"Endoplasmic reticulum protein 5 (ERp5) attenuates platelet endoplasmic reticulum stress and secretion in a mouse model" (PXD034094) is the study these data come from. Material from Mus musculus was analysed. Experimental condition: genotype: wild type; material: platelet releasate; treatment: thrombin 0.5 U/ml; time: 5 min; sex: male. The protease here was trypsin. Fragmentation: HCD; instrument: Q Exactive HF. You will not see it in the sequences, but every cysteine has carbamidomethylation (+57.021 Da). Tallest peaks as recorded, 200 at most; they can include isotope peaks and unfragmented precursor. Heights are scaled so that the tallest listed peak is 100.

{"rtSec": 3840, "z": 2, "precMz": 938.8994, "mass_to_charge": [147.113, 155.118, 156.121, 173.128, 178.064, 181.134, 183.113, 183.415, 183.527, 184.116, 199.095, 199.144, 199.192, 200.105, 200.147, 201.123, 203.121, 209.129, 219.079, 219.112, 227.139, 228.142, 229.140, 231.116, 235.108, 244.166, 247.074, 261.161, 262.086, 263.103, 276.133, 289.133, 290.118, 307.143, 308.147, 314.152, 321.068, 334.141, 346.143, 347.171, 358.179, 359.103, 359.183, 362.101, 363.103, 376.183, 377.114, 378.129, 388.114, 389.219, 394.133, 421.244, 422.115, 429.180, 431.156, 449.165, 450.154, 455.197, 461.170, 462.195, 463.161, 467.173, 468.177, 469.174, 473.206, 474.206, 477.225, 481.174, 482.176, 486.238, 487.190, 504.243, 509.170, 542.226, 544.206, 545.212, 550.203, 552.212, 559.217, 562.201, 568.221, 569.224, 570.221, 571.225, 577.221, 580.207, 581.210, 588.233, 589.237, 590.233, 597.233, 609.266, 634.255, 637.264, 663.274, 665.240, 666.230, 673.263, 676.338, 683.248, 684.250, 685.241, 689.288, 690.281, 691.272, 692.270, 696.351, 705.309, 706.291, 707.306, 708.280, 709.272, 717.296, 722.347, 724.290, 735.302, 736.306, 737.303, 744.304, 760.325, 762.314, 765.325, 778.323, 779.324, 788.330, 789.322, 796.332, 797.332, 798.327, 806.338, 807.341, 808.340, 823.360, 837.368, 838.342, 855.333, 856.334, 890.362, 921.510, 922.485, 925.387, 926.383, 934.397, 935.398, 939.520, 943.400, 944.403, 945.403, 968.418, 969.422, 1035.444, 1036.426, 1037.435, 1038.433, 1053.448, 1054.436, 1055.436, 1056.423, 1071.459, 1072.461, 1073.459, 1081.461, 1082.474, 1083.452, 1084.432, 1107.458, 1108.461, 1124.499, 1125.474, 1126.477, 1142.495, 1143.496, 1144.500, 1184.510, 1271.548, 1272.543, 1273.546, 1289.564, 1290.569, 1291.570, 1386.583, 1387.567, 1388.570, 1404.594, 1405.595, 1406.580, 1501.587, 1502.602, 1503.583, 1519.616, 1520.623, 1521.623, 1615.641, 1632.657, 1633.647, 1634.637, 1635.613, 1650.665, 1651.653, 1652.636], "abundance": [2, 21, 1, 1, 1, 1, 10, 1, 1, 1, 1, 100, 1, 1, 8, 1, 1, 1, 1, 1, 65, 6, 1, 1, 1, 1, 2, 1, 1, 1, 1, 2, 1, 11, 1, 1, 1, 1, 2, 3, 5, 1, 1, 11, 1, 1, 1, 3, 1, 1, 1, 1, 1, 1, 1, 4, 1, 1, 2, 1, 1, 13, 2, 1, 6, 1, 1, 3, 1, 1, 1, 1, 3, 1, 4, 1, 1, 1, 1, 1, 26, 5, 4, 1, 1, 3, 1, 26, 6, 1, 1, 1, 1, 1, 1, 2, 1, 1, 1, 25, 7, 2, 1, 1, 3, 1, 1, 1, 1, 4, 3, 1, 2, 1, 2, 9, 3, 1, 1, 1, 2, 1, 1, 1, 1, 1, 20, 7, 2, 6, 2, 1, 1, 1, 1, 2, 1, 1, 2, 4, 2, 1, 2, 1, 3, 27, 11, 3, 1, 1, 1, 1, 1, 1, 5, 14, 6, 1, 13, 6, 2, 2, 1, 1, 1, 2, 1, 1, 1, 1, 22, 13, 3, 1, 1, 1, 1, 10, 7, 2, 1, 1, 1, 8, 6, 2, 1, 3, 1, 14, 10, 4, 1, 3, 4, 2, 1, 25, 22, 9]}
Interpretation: [Delta:H(2)C(2)]-TVMDDFAQFLDTCCK
Assignment confidence: 80%
Neutral mass: 1875.784 Da
Marked peaks:
y1	147.113
a2	199.144
internal-AQ	200.105
a2 M+1	200.147
internal-VM-CO	203.121
b2-H2O	209.129
internal-MD-CO	219.079
internal-FA	219.112
b2	227.139
b2 M+1	228.142
internal-VM	231.116
internal-DF-CO	235.108
internal-MD	247.074
internal-FL	261.161
internal-TC	262.086
internal-DF	263.103
internal-QF	276.133
y2-H2O	289.133
y2-NH3	290.118
y2	307.143
y2 M+1	308.147
internal-CC	321.068
internal-DFA	334.141
internal-VMD	346.143
internal-FAQ	347.171
b3	358.179
internal-DTC-H2O	359.103
b3 M+1	359.183
internal-MDD	362.101
internal-MDD M+1	363.103
internal-DTC	377.114
internal-DDF	378.129
internal-QFL	389.219
internal-TCC	422.115
y3-H2O	449.165
b4-H2O	455.197
internal-VMDD	461.170
internal-DFAQ	462.195
y3	467.173
y3 M+1	468.177
b4	473.206
b4 M+1	474.206
internal-QFLD	504.243
internal-MDDF	509.170
y4	568.221
y4 M+1	569.224
b5	588.233
b5 M+1	589.237
y5-H2O	665.240
y5	683.248
y5 M+1	684.250
a6	707.306
b6-H2O	717.296
b6	735.302
b6 M+1	736.306
b6 M+2	737.303
y6-H2O	778.323
y6-H2O M+1	779.324
b7-H2O	788.330
y6	796.332
y6 M+1	797.332
b7	806.338
b7 M+1	807.341
b7 M+2	808.340
y7-H2O	925.387
y7-H2O M+1	926.383
b8	934.397
b8 M+1	935.398
y7	943.400
y7 M+1	944.403
y7 M+2	945.403
y8-H2O	1053.448
y8-NH3	1054.436
y8-NH3 M+1	1055.436
y8	1071.459
y8 M+1	1072.461
y8 M+2	1073.459
b9	1081.461
y9-NH3	1125.474
y9-NH3 M+1	1126.477
y9	1142.495
y9 M+1	1143.496
y9 M+2	1144.500
y10-H2O	1271.548
y10-NH3	1272.543
y10-NH3 M+1	1273.546
y10	1289.564
y10 M+1	1290.569
y10 M+2	1291.570
y11-H2O	1386.583
y11-NH3	1387.567
y11-NH3 M+1	1388.570
y11	1404.594
y11 M+1	1405.595
y12-NH3	1502.602
y12	1519.616
y12 M+1	1520.623
y12 M+2	1521.623
y13-H2O	1632.657
y13-H2O M+1	1633.647
y13-H2O M+2	1634.637
y13	1650.665